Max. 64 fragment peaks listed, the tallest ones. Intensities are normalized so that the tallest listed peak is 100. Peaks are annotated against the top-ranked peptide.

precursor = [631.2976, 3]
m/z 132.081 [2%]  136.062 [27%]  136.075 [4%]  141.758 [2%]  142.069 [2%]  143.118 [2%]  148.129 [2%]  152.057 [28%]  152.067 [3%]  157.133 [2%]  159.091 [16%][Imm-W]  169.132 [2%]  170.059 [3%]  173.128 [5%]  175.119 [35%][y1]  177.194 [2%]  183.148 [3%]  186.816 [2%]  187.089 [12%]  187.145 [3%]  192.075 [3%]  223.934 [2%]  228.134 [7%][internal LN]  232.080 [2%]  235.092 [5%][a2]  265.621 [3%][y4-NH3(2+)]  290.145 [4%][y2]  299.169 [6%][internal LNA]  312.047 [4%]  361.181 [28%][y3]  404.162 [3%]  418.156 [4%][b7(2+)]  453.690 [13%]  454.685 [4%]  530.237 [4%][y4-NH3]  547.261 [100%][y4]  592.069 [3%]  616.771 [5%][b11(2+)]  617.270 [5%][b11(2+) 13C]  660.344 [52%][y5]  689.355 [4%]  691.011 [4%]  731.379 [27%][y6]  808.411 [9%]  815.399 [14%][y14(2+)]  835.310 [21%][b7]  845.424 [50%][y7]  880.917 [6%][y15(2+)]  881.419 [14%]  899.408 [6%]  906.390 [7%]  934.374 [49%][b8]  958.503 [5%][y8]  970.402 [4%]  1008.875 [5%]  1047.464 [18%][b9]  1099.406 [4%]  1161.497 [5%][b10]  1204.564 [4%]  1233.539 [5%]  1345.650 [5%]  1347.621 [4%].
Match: MMDDRDAVLNALWADR
How sure: 99%
PTMs: none | Precursor mass error: -0.4 ppm | Intensity explained: 68% | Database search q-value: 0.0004 | Protein's organism: Caulobacter vibrioides | Precursor neutral mass: 1890.871 Da

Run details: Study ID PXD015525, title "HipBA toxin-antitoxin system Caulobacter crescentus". Sample organism: Caulobacter vibrioides NA1000. Proteins were cut into peptides with trypsin. Instrument and fragmentation method: Q Exactive, HCD.